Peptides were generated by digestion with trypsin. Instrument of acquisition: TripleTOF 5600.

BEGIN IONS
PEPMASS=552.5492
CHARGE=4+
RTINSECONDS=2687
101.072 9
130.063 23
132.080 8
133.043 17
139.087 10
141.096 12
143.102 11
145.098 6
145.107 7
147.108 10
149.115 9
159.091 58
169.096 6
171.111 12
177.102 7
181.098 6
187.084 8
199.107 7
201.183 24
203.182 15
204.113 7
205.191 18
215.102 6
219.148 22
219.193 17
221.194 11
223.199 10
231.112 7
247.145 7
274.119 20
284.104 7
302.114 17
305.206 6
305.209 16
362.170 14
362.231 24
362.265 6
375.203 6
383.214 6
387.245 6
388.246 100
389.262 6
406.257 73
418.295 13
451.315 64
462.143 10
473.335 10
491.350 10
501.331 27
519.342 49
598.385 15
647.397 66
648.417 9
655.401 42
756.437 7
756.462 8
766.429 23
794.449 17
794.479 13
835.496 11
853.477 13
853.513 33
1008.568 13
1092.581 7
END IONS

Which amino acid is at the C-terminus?
Residue: lysine (K).

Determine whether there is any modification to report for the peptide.
Yes. Modification(s): an iTRAQ 8-plex tag on the N-terminus, carbamidomethylation on C8 and an iTRAQ 8-plex tag on K13.

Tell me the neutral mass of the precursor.
(m/z − 1.00728) × 4 = 2206.168 Da.

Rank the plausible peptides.
[iTRAQ8plex]-TIQFVDWC[Carbamidomethyl]PTGFK[iTRAQ8plex] (secure, 99%)

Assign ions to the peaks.
mz,ion
451.315,y1 +K[iTRAQ8plex]
598.385,y2 +F
655.401,y3 +G
756.462,y4 +T
853.513,y5 +P
406.257,b1 +[iTRAQ8plex]-T
519.342,b2 +I
647.397,b3 +Q
794.479,b4 +F
1008.568,b6 +VD
835.496,y5-H2O
501.331,b2-H2O
491.350,a2
171.111,internal-PT-CO
181.098,internal-PT-H2O
199.107,internal-PT
215.102,internal-VD
219.148,internal-FV-CO
247.145,internal-FV
274.119,internal-DW-CO
302.114,internal-DW
362.170,internal-FVD
375.203,internal-QFV
462.143,internal-DWC[Carbamidomethyl]
101.072,imm(Q)
133.043,imm(C(cam))
159.091,imm(W)
305.209,intact tag

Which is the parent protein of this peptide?
Tubulin alpha 1c (A0ABI7ZID2), residues 446 to 458; it is shared, with other genes numbering 6.